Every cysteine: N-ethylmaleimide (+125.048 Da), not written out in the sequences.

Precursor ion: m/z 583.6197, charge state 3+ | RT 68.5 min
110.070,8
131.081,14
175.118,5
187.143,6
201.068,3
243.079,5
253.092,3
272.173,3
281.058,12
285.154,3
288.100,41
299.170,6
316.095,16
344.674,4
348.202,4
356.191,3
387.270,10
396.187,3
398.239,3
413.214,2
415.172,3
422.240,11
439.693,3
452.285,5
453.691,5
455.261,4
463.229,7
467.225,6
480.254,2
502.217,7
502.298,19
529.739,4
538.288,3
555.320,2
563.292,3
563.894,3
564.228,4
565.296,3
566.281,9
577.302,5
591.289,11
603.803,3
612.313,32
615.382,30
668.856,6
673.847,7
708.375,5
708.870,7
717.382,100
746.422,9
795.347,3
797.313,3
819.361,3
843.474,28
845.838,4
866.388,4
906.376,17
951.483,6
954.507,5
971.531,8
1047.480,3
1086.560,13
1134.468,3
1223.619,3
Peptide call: SCPLHDQPMLDVIR
Conf.: 99%
Molecular formula: C75H121N21O23S2; Calculated monoisotopic mass: 1747.8386 Da; Precursor mass error: -0.7 ppm; Bond coverage: 11 of 13; Neutral mass: 1747.837 Da
Peak identities: imm(H) 110.070 | y1 175.118 | internal HD 253.092 | a2 288.100 | b2 316.095 | internal PLH 348.202 | y3 387.270 | y7++ 422.240 | b7++ 453.691 | internal PLHD 463.229 | b8++ 502.217 | y4 502.298 | internal PLHDQ 591.289 | y10-NH3++ 603.803 | y10++ 612.313 | y5 615.382 | y11++ 668.856 | y12-H2O++ 708.375 | y12-NH3++ 708.870 | y12++ 717.382 | y6 746.422 | y7 843.474 | b7 906.376 | y8-NH3 954.507 | y8 971.531 | y9 1086.560 | b9 1134.468 | y10 1223.619

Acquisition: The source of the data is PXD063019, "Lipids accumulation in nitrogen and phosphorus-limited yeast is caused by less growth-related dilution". Species listed for the study: Yarrowia lipolytica and Rhodotorula toruloides. Experimental condition: strain: IFO0880; material: cells; method: label-free data-dependent acquisition, Orbitrap Fusion Lumos. Proteins were digested with trypsin. Method used for fragmentation: HCD.